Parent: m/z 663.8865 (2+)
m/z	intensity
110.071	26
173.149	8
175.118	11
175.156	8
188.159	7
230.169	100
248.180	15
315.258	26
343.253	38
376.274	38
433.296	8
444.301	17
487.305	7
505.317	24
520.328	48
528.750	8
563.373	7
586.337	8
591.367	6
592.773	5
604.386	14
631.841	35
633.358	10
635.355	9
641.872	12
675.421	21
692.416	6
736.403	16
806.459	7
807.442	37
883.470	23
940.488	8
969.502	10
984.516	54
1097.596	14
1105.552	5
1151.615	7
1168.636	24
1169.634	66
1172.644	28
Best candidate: (+229.16)-ITFTDSGK(+229.16)
Est. probability: 99%
Next best: nothing close
Mods: a TMT 6/10/11-plex tag on the N-terminus and a TMT 6/10/11-plex tag on K8; Molecular formula: C54[13C]8H101N11[15N]2O18; Calculated monoisotopic mass: 1325.7597 Da; Precursor error: -0.9 ppm; Explained intensity: 53%; Bond coverage: 7 of 7
Explained peaks:
230.169,tag ion
984.516,y7
520.328,y3
343.253,b1
376.274,y1
807.442,b5
315.258,a1
883.470,y6
444.301,b2
736.403,y5
635.355,y4
433.296,y2
563.373,a3
692.416,b4
591.367,b3

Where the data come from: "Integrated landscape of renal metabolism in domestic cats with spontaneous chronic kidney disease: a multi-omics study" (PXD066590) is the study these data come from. organism=Felis catus. Conditions of this sample: material: kidney cortex. The proteins were cleaved with trypsin. Analysis was carried out on Orbitrap Fusion Lumos.